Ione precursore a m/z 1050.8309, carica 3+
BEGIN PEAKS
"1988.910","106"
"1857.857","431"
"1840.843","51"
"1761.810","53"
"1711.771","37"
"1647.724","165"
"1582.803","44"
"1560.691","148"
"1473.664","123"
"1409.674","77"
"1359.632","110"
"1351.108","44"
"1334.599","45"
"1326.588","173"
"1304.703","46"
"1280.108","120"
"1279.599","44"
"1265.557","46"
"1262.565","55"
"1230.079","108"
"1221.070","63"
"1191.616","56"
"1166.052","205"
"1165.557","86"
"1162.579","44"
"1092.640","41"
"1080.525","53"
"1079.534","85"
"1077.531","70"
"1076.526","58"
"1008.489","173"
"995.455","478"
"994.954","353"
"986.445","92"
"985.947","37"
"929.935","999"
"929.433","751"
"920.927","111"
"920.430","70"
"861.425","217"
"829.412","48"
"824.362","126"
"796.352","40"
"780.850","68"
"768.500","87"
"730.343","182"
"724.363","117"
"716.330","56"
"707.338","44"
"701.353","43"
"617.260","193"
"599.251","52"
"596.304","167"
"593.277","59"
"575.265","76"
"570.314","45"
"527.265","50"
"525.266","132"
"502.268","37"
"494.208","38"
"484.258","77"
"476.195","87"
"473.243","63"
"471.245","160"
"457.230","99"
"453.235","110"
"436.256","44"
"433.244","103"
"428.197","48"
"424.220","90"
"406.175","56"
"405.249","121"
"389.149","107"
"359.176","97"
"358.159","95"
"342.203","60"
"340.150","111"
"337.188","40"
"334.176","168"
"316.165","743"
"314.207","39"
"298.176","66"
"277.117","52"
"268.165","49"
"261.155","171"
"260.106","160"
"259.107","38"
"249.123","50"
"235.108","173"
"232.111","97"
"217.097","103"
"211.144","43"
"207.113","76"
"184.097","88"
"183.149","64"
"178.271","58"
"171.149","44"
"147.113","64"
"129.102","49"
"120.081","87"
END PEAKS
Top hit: FSVVC(cam)VEK(succ)LMPLSSFC(cam)SAFHQATYNK (high)
Molecular formula: C141H212N34O42S3; Matched intensity: 83%; Bond coverage: 21 of 25; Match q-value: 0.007; Protein's organism: Homo sapiens; Measured neutral mass: 3149.471 Da; Order taken from the database: F1-S2, K8-L9, P11-L12, C16-S17
Explained peaks:
Imm-F	120.081
y1-H2O	129.102
y1	147.113
int PL-CO	183.149
a2	207.113
int PL	211.144
b2-H2O	217.097
int VC(cam)-CO	232.111
b2	235.108
int VC(cam)	260.106
y2	261.155
int PLS	298.176
int K(succ)L-CO	314.207
b3-H2O	316.165
b3	334.176
int EK(succ)-H2O	340.150
int K(succ)L	342.203
int EK(succ)	358.159
int VVC(cam)	359.176
int C(cam)VE	389.149
a4	405.249
y3	424.220
b4	433.244
int EK(succ)L-H2O	453.235
int VEK(succ)	457.230
int EK(succ)L	471.245
int K(succ)LM	473.243
y4	525.266
int VEK(succ)L	570.314
b5-H2O	575.265
b5	593.277
y5	596.304
int C(cam)VEK(succ)	617.260
y6-NH3	707.338
y6	724.363
y13²⁺	780.850
y14²⁺	824.362
y7	861.425
y16-H2O²⁺	920.430
y16-NH3²⁺	920.927
y16²⁺	929.433
y16²⁺ 13C	929.935
y17-H2O²⁺	985.947
y17-NH3²⁺	986.445
y17²⁺	994.954
y17²⁺ 13C	995.455
y8	1008.489
y9	1079.534
b9	1162.579
y19²⁺	1165.557
y19²⁺ 13C	1166.052
y20-H2O²⁺	1221.070
y20²⁺	1230.079
y21²⁺	1279.599
y21²⁺ 13C	1280.108
y11	1326.588
y22-NH3²⁺	1351.108
y22²⁺	1359.632
y12	1473.664
y13	1560.691
y14	1647.724
y16-NH3	1840.843
y16	1857.857
y17	1988.910

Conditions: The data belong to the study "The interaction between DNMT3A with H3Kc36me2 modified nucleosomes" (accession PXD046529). Sample from Homo sapiens. Sample conditions: material: recombinant DNMT3A1 (1-427) in complex with H3Kc36me2 nucleosomes; treatment: EDC/sulfo-NHS cross-linking; extract: gel bands above DNMT3A1 1-427, tryptic digest. Proteolysis: trypsin. The experiment used Orbitrap Fusion Lumos as its mass spectrometer.